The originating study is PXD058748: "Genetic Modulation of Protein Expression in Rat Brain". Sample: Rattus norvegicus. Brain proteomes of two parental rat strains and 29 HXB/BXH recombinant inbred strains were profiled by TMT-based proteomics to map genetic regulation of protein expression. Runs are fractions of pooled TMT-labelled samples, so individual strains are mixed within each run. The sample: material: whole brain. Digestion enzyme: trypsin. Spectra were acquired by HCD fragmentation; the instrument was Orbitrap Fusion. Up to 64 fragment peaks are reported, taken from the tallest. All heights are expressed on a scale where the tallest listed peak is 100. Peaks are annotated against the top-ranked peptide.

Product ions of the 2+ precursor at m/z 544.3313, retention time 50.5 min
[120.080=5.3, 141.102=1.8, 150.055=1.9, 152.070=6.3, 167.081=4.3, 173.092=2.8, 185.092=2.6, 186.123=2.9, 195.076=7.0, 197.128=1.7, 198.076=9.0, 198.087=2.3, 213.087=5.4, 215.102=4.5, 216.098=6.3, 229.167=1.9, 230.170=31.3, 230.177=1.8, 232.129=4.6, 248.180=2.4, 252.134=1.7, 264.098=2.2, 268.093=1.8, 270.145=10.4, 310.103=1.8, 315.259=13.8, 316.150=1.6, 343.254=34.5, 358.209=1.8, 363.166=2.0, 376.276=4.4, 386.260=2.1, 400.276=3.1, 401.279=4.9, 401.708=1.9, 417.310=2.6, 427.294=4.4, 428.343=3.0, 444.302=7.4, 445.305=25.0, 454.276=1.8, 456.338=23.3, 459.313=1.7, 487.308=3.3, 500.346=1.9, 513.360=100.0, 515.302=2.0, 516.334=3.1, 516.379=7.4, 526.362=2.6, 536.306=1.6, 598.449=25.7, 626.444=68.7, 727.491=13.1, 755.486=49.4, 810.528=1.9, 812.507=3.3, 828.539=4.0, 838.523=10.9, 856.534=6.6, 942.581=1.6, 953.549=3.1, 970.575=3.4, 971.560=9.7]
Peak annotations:
232.129: y2+
343.254: b1+
456.338: b2+
513.360: b3+
626.444: b4+
755.486: b5+
856.534: b6+
970.575: b7+
215.102: y2-NH3+
316.150: y3-NH3+
838.523: b6-H2O+
953.549: b7-NH3+
315.259: a1+
428.343: a2+
598.449: a4+
727.491: a5+
828.539: a6+
942.581: a7+
198.087: TN-H2O internal
216.098: TN internal
230.170: cleaved tag
Interpretation: (tmt)-LLGLETNV, 0.99
Modifications: a TMT 6/10/11-plex tag on the N-terminus
Molecular formula: C46[13C]4H87N10[15N]O15
Mass error: -0.7 ppm
Intensity explained: 70%
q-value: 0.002
Stretches of unproven order: none